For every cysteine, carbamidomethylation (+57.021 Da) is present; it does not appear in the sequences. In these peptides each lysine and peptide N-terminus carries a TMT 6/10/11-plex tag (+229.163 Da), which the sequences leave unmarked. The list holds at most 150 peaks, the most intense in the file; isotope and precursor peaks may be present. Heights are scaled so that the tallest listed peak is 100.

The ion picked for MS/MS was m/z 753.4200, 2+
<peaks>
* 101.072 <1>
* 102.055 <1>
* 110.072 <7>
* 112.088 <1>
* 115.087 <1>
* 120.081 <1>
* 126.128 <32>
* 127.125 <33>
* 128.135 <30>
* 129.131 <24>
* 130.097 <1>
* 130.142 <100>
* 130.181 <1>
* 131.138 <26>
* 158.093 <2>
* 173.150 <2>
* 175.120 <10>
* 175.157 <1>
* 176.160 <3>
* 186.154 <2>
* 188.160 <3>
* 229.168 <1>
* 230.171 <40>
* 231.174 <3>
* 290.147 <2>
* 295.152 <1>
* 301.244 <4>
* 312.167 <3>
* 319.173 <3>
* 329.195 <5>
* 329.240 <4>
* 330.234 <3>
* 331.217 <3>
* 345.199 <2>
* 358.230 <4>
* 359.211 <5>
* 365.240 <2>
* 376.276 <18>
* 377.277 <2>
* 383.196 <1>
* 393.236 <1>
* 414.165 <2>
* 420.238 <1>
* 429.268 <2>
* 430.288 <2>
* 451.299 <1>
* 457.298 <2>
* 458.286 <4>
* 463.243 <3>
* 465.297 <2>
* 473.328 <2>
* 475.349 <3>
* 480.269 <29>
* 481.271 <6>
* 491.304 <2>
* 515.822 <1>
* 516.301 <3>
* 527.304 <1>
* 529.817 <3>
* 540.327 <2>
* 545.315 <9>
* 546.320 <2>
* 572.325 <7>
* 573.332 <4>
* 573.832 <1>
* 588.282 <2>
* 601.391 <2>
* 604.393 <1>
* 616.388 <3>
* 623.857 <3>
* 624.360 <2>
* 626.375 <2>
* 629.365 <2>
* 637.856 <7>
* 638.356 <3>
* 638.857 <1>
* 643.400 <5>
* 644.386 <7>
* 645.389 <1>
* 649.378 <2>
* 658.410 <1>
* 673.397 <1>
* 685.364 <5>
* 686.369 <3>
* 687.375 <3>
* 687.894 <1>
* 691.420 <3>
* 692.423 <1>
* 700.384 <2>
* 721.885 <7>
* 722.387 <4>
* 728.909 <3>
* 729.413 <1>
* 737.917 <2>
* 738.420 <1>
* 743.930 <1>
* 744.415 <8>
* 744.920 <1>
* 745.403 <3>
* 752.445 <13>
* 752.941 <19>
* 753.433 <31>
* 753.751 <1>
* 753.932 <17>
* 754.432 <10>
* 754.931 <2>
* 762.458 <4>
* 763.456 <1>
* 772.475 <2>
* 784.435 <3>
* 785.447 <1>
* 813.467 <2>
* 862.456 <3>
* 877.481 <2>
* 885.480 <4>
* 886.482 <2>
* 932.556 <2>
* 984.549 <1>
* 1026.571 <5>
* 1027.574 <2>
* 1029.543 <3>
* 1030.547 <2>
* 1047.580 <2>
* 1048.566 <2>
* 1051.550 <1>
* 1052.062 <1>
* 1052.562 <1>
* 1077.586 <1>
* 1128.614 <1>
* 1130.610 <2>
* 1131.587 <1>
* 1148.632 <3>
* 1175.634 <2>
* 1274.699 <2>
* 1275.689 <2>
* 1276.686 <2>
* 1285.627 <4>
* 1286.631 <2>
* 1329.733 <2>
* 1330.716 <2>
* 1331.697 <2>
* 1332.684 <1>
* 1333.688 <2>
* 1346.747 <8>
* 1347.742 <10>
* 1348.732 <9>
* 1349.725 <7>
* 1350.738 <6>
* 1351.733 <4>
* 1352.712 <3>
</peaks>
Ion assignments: 102.055 Imm-E; 110.072 Imm-H; 112.088 Imm-R-NH3; 126.128 reporter ion; 127.125 reporter ion; 128.135 reporter ion; 129.131 reporter ion; 130.142 reporter ion; 131.138 reporter ion; 158.093 y1-NH3; 175.120 y1; 230.171 cleaved tag; 231.174 cleaved tag isotope; 295.152 y2-NH3; 331.217 a1; 359.211 b1; 383.196 internal PGLD; 430.288 a2; 458.286 b2; 463.243 y4-NH3; 480.269 y4; 481.271 y4 isotope; 527.304 b3-H2O; 545.315 b3; 546.320 b3 isotope; 616.388 a4; 626.375 b4-H2O; 644.386 b4; 645.389 b4 isotope; 744.415 precursor-H2O++; 744.920 precursor-H2O++ isotope; 862.456 y8; 1026.571 b8; 1027.574 b8 isotope; 1048.566 y10; 1130.610 y11-NH3
Candidates, best first:
* EVSVPGLDPAHR (0.98)
Chemical formula: C63[13C]4H109N18[15N]O20
Calculated mass: 1504.8201 Da
Share of listed intensity explained: 52%
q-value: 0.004
Protein's organism: Homo sapiens
Order taken from the database: P5-D8, P9-H11
Further peaks fit a co-eluting peptide: VQDQLSEVK (2+, m/z 752.44): 376.276 y1; 457.298 b2; 475.349 y2; 572.325 b3; 604.393 y3; 691.420 y4; 700.384 b4; 813.467 b5; 1029.543 b7; 1128.614 b8

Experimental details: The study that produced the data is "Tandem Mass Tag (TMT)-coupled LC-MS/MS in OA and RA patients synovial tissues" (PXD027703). The sample was obtained from Homo sapiens. The proteins were cleaved with trypsin. The instrument was Q Exactive, and the fragmentation method was HCD.